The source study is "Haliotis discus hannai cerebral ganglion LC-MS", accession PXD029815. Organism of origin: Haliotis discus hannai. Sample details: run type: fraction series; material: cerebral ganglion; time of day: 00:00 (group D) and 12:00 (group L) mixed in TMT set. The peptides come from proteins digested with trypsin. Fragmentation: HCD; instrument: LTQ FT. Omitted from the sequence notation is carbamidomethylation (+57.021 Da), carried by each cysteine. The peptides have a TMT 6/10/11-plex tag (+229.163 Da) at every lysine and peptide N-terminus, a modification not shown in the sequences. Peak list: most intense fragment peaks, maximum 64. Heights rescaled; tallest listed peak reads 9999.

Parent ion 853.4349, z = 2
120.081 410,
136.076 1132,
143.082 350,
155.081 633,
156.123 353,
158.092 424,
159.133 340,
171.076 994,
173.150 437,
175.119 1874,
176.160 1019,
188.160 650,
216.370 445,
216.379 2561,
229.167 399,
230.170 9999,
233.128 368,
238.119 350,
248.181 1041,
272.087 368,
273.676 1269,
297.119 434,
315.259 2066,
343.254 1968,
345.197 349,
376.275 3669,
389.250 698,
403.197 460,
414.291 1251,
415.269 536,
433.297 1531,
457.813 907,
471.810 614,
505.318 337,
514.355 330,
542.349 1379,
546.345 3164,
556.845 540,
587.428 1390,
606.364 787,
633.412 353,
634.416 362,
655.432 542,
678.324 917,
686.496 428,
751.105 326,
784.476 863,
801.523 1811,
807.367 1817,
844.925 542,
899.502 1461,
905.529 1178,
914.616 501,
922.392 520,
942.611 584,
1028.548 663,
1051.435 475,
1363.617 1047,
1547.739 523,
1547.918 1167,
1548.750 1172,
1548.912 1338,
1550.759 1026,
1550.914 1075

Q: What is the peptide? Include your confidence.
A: IAQLEDECETLR [very strong, 99%]

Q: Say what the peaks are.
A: 175.119 (y1); 389.250 (y3); 678.324 (y5); 807.367 (y6); 922.392 (y7); 1051.435 (y8); 1363.617 (y11); 343.254 (b1); 414.291 (b2); 542.349 (b3); 655.432 (b4); 784.476 (b5); 899.502 (b6); 1028.548 (b7); 158.092 (y1-NH3); 315.259 (a1); 514.355 (a3); 844.925 (precursor-NH3^2); 230.170 (tag ion)

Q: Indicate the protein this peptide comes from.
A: Paramyosin (A0A286QYA2), residues 319 to 330.

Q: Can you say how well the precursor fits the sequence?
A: By calculation the m/z is 853.4350, which means an error of -0.2 ppm.

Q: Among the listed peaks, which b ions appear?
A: b1, b2, b3, b4, b5, b6 and b7.

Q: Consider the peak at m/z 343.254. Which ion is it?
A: The ion observed at m/z 343.254 is b1. It represents the first residue (I), charge 1+.